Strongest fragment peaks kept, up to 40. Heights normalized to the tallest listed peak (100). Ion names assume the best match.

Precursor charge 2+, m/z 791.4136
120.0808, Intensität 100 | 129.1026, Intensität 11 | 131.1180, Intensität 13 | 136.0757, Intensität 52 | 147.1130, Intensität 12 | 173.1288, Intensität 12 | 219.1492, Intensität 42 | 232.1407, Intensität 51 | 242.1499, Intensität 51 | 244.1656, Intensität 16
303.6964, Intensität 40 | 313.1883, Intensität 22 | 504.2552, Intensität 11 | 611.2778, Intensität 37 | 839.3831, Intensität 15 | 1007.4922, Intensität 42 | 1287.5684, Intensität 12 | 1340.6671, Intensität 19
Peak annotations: 120.0808 [Imm-F] | 129.1026 [y1-H2O] | 136.0757 [Imm-Y] | 147.1130 [y1] | 242.1499 [b2] | 313.1883 [b3] | 504.2552 [y8++] | 1007.4922 [y8] | 1340.6671 [y11]
Peptide matches:
1. LQAYVFENLEIDK [good]
Molecular formula: C73H112N16O23 | Precursor error: +2.5 ppm | Backbone bonds with an ion: 4 of 12 | Protein: Probable bifunctional oligoribonuclease and PAP phosphatase NrnA (nrnA, Q8DTN6) | Species: Streptococcus mutans

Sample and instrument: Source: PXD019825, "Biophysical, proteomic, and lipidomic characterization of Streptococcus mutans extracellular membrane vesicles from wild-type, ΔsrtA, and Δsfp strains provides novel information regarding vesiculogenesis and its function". Species: Streptococcus mutans serotype C. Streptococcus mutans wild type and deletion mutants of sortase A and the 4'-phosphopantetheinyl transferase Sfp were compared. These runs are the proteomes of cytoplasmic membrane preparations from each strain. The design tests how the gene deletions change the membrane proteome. The sample: material: cytoplasmic membrane; medium: Terleckyj defined medium; genotype: sfp deletion. Digestion of the proteins employed trypsin. Analysis was carried out on Q Exactive HF.